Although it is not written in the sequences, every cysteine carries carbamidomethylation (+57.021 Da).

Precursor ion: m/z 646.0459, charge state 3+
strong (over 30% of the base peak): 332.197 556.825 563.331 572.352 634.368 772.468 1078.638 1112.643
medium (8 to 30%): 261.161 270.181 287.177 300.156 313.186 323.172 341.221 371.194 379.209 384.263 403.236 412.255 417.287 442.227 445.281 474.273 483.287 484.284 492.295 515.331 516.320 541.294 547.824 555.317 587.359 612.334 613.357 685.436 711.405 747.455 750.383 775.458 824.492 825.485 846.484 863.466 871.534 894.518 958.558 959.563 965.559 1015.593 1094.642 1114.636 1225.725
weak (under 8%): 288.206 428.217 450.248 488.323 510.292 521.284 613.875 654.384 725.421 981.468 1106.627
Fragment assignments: y_2+ = 288.206 | y_4+ = 515.331 | y_5+ = 572.352 | y_6+ = 685.436 | y_7+ = 772.468 | y_8+ = 871.534 | y_9+ = 958.558 | y_10+ = 1015.593 | y_11+ = 1112.643 | y_11++ = 556.825 | y_12+ = 1225.725 | b_3+ = 270.181 | b_4+ = 341.221 | b_5+ = 412.255 | b_6+ = 483.287 | b_7+ = 612.334 | b_8+ = 711.405 | b_9+ = 824.492 | y_3-NH3+ = 384.263 | y_5-NH3+ = 555.317 | y_11-H2O+ = 1094.642 | y_11-H2O++ = 547.824 | y_13-NH3++ = 654.384 | AEV internal = 300.156 | VAAA internal = 313.186 | AAEV internal = 371.194 | PGSVS internal = 428.217 | PGSVSL internal = 541.294
Peptide call: GLVAAAEVLPGSVSLGNLIR - very high
Modified residues: none; Chemical formula: C86H150N24O26; Theoretical neutral mass: 1935.1153 Da; Error: +0.3 ppm; Matched intensity: 54%; Bond coverage: 15 of 19; Organism: Myxococcus xanthus

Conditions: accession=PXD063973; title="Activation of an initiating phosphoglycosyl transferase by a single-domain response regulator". The sample was taken from Myxococcus xanthus DK 1622. Sample conditions: strain: DK1622 background; material: cells. Proteins were subjected to digestion with trypsin. Precursors were fragmented using HCD; instrument: Orbitrap Exploris 480.